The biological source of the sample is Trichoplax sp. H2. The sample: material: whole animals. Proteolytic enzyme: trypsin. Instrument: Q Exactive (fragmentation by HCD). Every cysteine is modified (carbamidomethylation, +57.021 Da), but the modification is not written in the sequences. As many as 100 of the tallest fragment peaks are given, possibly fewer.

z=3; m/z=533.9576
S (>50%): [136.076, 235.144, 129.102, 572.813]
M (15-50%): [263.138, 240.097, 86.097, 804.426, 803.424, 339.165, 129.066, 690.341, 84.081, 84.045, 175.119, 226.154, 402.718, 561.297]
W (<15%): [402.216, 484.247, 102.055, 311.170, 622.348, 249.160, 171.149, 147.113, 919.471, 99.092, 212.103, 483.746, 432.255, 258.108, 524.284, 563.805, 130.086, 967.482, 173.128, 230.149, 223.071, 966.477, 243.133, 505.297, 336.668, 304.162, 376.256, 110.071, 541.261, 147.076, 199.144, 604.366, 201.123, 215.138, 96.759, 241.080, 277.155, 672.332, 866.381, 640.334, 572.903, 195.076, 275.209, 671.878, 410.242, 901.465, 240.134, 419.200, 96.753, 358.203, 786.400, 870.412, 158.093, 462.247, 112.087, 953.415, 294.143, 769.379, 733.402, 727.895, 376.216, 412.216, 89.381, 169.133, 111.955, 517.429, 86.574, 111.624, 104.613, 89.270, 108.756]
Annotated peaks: 147.113 -> y1, 275.209 -> y2, 376.256 -> y3, 505.297 -> y4, 604.366 -> y5, 733.402 -> y6, 919.471 -> y8, 524.284 -> y9^2, 572.813 -> y10^2, 622.348 -> y11^2, 671.878 -> y12^2, 258.108 -> b2, 129.102 -> y1-H2O, 130.086 -> y1-NH3, 358.203 -> y6-H2O^2, 901.465 -> y8-H2O, 563.805 -> y10-H2O^2, 240.097 -> b2-H2O, 241.080 -> b2-NH3, 339.165 -> b3-H2O, 102.055 -> a1, 412.216 -> internal PKGE, 541.261 -> internal PKGEE, 84.045 -> immonium E-H2O, 84.081 -> immonium K-NH3
Top candidate: EQVVPKGEEVETKK (0.99)
Modifications: none | Calculated mass: 1598.8516 Da | Precursor mass error: -0.4 ppm | Matched intensity: 34% | Backbone bonds with an ion: 11 of 13 | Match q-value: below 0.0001 | Source protein: Large ribosomal subunit protein uL22 (TRIADDRAFT_37007, B3RI23) | Position in protein: 155-168 | Observed mass: 1598.851 Da
Further peaks fit a co-eluting peptide: VYLEEKER [z=2] - 175.119 -> y1, 263.138 -> b2, 304.162 -> y2, 432.255 -> y3, 561.297 -> y4, 690.341 -> y5, 803.424 -> y6